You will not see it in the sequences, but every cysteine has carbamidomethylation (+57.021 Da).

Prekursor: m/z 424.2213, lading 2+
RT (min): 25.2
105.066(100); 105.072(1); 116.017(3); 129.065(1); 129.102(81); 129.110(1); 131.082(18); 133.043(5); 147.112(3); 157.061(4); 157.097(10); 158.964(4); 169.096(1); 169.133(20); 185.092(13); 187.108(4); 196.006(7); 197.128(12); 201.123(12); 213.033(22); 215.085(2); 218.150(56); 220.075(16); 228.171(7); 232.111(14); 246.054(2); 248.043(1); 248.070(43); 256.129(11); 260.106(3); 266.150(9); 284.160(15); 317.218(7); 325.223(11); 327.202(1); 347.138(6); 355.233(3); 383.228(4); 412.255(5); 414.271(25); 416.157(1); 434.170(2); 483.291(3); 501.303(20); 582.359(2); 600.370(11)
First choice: SCVSPVKA - secure, 99%
Elemental formula: C35H62N10O12S | Calculated mass: 846.4269 Da | Cleavages seen: 5 of 7 | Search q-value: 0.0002 | Source protein: Antileukoproteinase (SLPI, P03973) | Position in protein: 125-132 | Protein's organism: Homo sapiens | Residues whose order the peaks leave open: S1-C2, K7-A8
Marked peaks:
105.066(100) = n/a; 105.072(1) = n/a; 116.017(3) = n/a; 129.065(1) = n/a; 129.102(81) = n/a; 129.110(1) = n/a; 131.082(18) = n/a; 133.043(5) = immonium C(cam); 147.112(3) = n/a; 157.061(4) = n/a; 157.097(10) = n/a; 158.964(4) = n/a; 169.096(1) = n/a; 169.133(20) = n/a; 185.092(13) = n/a; 187.108(4) = n/a; 196.006(7) = n/a; 197.128(12) = n/a; 201.123(12) = y2-NH3; 213.033(22) = n/a; 215.085(2) = n/a; 218.150(56) = y2; 220.075(16) = a2; 228.171(7) = n/a; 232.111(14) = n/a; 246.054(2) = n/a; 248.043(1) = n/a; 248.070(43) = b2; 256.129(11) = n/a; 260.106(3) = n/a; 266.150(9) = int(VSP-H2O); 284.160(15) = int(VSP); 317.218(7) = y3; 325.223(11) = int(PVK); 327.202(1) = n/a; 347.138(6) = b3; 355.233(3) = n/a; 383.228(4) = int(VSPV); 412.255(5) = int(SPVK); 414.271(25) = y4; 416.157(1) = b4-H2O; 434.170(2) = b4; 483.291(3) = y5-H2O; 501.303(20) = y5; 582.359(2) = y6-H2O; 600.370(11) = y6

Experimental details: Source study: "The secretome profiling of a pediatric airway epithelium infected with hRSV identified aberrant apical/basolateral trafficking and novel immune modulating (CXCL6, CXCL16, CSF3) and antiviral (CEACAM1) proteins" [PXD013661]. The sample under study is from Homo sapiens. Secretome of well-differentiated pediatric bronchial epithelial cultures was profiled after hRSV infection or mock infection. Apical and basolateral secretions were collected at 96 hours post-infection from cultures of three donors and compared by label-free proteomics. Recorded for this sample: material: well-differentiated pediatric bronchial epithelial cell culture secretome; time: 96 hours post-infection. The proteins had been digested by trypsin. These are HCD spectra acquired on Q Exactive.